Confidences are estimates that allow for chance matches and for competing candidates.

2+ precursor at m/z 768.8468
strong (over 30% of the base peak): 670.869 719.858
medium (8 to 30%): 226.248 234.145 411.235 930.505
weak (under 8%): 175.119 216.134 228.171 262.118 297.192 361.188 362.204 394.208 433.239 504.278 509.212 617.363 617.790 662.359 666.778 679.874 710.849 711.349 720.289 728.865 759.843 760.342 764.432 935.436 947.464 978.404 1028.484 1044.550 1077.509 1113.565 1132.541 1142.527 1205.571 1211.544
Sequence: KVS(ph)NPS(ph)FIAAQSK
ID confidence: 0.99
Mods: phosphorylation on S3 and phosphorylation on S6
Formula: C61H103N17O25P2
Calculated mass: 1535.6786 Da
Error: +0.3 ppm
Intensity explained: 66%
Bond coverage: 9 of 12
Measured neutral mass: 1535.679 Da
Residues the ladder does not order: K1-V2, P5-S6, S12-K13
Assigned peaks:
y2-H2O	216.134
b2	228.171
y2	234.145
b3-H3PO4	297.192
y3	362.204
b4-H3PO4	411.235
y4	433.239
y5	504.278
b4	509.212
y6	617.363
prec-H3PO4^2+	719.858
prec-H2O^2+	759.843
prec-H2O^2+ M+1	760.342
y7	764.432
y9-H3PO4	930.505
b8-H3PO4	935.436
y9	1028.484
y10-H3PO4	1044.550
b10-H3PO4	1077.509
y10	1142.527
b11-H3PO4	1205.571
y11-H3PO4	1211.544

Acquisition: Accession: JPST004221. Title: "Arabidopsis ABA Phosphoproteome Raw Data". Species: Arabidopsis thaliana. Protease for the digest: trypsin. Note that the data were acquired on Q Exactive with HCD fragmentation.